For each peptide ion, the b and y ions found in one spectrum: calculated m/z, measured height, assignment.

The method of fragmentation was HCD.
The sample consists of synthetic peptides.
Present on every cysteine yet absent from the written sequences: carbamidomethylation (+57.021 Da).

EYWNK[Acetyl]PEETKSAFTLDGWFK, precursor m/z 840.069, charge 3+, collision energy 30
147.1128	22	y1
293.1132	20	b2
294.1812	31	y2
479.1925	4	b3
537.2820	33	y4
586.2928	4	y10(2+)
593.2354	4	b4
650.3402	3	y11(2+)
652.3090	18	y5
763.3409	11	b5
765.3930	23	y6
866.4407	24	y7
878.4330	100	y15(2+)
963.4858	21	y16(2+)
1013.5091	25	y8
1020.5073	19	y17(2+)
1084.5463	11	y9
1113.5470	11	y18(2+)
1171.5782	31	y10
1299.6732	9	y11
1400.7208	4	y12
1755.8589	4	y15

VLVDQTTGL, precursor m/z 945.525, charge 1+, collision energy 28
132.1019	1	y1
189.1234	9	y2
213.1598	100	b2
290.1711	23	y3
312.2282	38	b3
391.2187	33	y4
427.2551	59	b4
519.2773	45	y5
555.3137	79	b5
634.3043	32	y6
656.3614	92	b6
733.3727	26	y7
757.4091	30	b7
814.4305	29	b8
846.4567	5	y8

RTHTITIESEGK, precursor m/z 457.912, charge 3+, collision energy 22
204.1343	17	y2
248.6350	28	b4(2+)
305.1770	41	b5(2+)
331.6714	3	y6(2+)
355.7008	24	b6(2+)
382.1953	7	y7(2+)
395.2150	21	b3
412.2429	3	b7(2+)
420.2089	14	y4
476.7642	10	b8(2+)
496.2627	24	b4
520.2802	3	b9(2+)
549.2515	28	y5
584.8015	7	b10(2+)
609.3467	10	b5
662.3356	24	y6
710.3944	7	b6
763.3832	100	y7
876.4673	10	y8

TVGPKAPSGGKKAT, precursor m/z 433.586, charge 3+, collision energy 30
120.0655	12	y1
191.1026	2	y2
201.1234	30	b2
252.6606	3	y5(2+)
258.1448	4	b3
281.1714	4	y6(2+)
319.1976	6	y3
373.2138	11	y8(2+)
472.7798	6	y10(2+)
483.2926	3	b5
490.7798	13	b11(2+)
504.3140	7	y5
521.3062	12	y11(2+)
549.8170	100	y12(2+)
554.3297	8	b6
554.8273	2	b12(2+)
561.3355	9	y6
590.3458	9	b13(2+)
599.3511	17	y13(2+)
648.3675	8	y7
745.4203	47	y8
816.4574	15	y9
944.5524	3	y10

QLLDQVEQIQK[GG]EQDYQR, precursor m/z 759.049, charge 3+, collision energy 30
175.1190	23	y1
242.1499	37	b2
303.1775	16	y2
355.2340	13	b3
466.2408	46	y3
470.2609	17	b4
540.7571	27	y7(2+)
581.2678	51	y4
598.3195	8	b5
604.7864	14	y8(2+)
661.3284	17	y9(2+)
697.3879	5	b6
709.3264	67	y5
719.3884	2	b11(2+)
725.3577	9	y10(2+)
789.8790	19	y11(2+)
826.4305	10	b7
838.3690	100	y6
903.4424	8	y13(2+)
954.4891	7	b8
960.9559	25	y14(2+)
1017.4980	20	y15(2+)
1067.5731	4	b9
1074.0400	3	y16(2+)
1080.5068	64	y7
1195.6317	3	b10
1208.5654	53	y8
1321.6495	21	y9
1449.7081	10	y10
1578.7507	10	y11

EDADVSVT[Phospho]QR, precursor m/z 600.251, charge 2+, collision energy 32
175.1190	14	y1
245.0768	37	b2
303.1775	29	y2
316.1139	8	b3
385.1838	3	y6(2+)
431.1409	26	b4
484.1915	24	y3
530.2093	5	b5
583.2599	8	y4
670.2920	100	y5
769.3604	26	y6
884.3873	21	y7
955.4244	15	y8
1070.4514	3	y9

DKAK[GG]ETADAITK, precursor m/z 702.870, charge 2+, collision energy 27
147.1128	34	y1
244.1292	39	b2
248.1605	100	y2
315.1663	21	b3
361.2445	11	y3
432.2816	54	y4
522.7515	18	b9(2+)
547.3086	18	y5
557.3042	45	b4
579.2935	12	b10(2+)
581.3091	28	y10(2+)
618.3457	14	y6
629.8173	19	b11(2+)
645.3566	70	y11(2+)
686.3468	21	b5
719.3934	41	y7
848.4360	87	y8
973.4585	38	b8
1044.4956	44	b9
1090.5739	48	y9
1157.5797	92	b10
1161.6110	83	y10
1258.6273	25	b11